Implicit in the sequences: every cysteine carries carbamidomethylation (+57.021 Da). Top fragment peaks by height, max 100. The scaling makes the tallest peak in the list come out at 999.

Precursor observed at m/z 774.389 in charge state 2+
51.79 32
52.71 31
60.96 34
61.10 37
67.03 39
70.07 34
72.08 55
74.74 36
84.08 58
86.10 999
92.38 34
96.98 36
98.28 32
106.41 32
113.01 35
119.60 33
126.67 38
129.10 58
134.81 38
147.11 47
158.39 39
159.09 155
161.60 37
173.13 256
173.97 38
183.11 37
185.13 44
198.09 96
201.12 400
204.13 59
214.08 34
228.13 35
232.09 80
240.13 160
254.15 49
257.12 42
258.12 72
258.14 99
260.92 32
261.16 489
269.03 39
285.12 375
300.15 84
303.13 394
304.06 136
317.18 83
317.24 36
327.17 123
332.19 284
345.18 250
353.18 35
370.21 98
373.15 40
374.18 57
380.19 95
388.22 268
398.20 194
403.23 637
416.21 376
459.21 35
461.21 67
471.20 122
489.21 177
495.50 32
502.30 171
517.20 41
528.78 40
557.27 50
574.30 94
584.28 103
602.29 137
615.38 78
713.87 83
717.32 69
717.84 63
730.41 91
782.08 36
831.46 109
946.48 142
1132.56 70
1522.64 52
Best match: ISGSAWDTDLVAAGGK
Assignment confidence: very strong, 99%
Explained intensity: 73%; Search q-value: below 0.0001; Protein: Coronin (CNAG_05301, J9VJD9); Position in protein: 27-42; Residues whose order the peaks leave open: none
Marked peaks:
m/z 147.11: y1
m/z 204.13: y2
m/z 261.16: y3
m/z 332.19: y4
m/z 403.23: y5
m/z 502.30: y6
m/z 615.38: y7
m/z 730.41: y8
m/z 831.46: y9
m/z 946.48: y10
m/z 1132.56: y11
m/z 717.84: y15²⁺
m/z 201.12: b2
m/z 258.14: b3
m/z 345.18: b4
m/z 416.21: b5
m/z 602.29: b6
m/z 717.32: b7
m/z 129.10: y1-H2O
m/z 183.11: b2-H2O
m/z 240.13: b3-H2O
m/z 327.17: b4-H2O
m/z 398.20: b5-H2O
m/z 584.28: b6-H2O
m/z 173.13: a2
m/z 317.18: a4
m/z 388.22: a5
m/z 574.30: a6
m/z 214.08: int SGS-H2O
m/z 232.09: int SGS
m/z 257.12: int AAGG
m/z 258.12: int AW
m/z 303.13: int SGSA
m/z 373.15: int AWD
m/z 72.08: imm. V
m/z 84.08: imm. K-NH3
m/z 86.10: imm. L/I
m/z 159.09: imm. W

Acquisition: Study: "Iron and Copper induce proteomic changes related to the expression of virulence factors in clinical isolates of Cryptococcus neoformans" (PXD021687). Origin (species): Cryptococcus neoformans VNI. The sample: strain: clinical isolate 2807 (VNI); material: cytoplasmic protein extract of yeast cells; medium: minimal medium. Digested with trypsin. Mass spectrometer used: Q Exactive HF.